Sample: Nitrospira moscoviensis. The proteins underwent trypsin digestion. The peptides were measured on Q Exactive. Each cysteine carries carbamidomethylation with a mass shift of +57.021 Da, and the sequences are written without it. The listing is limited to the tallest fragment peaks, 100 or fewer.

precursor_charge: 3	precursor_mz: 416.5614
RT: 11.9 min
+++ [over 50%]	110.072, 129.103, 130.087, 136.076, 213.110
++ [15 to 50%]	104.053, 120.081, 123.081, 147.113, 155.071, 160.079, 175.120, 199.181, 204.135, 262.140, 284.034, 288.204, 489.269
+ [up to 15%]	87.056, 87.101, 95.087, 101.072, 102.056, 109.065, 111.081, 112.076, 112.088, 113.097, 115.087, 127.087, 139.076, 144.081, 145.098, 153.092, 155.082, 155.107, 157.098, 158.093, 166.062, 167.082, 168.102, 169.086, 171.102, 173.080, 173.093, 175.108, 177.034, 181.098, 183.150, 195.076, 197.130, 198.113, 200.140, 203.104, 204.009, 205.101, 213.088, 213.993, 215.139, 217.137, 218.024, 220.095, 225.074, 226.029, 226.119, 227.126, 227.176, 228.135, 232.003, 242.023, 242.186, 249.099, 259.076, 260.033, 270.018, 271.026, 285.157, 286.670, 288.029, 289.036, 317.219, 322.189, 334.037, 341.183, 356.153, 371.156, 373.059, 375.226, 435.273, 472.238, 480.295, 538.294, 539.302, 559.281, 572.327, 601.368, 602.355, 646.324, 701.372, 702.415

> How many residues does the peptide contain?
10 residues.

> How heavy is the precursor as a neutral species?
By the relation M = (m/z − 1.00728) × 3, M is 1246.662 Da.

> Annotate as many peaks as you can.
- y1, 147.11
- y2, 262.14
- y3, 375.23
- y4, 489.27
- y5, 602.36
- b2, 242.19
- b5, 646.32
- y1-H2O, 129.10
- y1-NH3, 130.09
- y4-NH3, 472.24
- y9-NH3^2, 559.28
- imm(N), 87.06
- imm(Q), 101.07
- imm(E), 102.06
- imm(M), 104.05

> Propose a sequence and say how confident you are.
LKEM[+15.9949]QLNLDK - firm

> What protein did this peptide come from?
Periplasmic heavy metal sensor (NITMOv2_3763, A0A0K2GH25), residues 82 to 91.

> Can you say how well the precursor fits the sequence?
m/z (calc) = 416.5603; error = +2.6 ppm.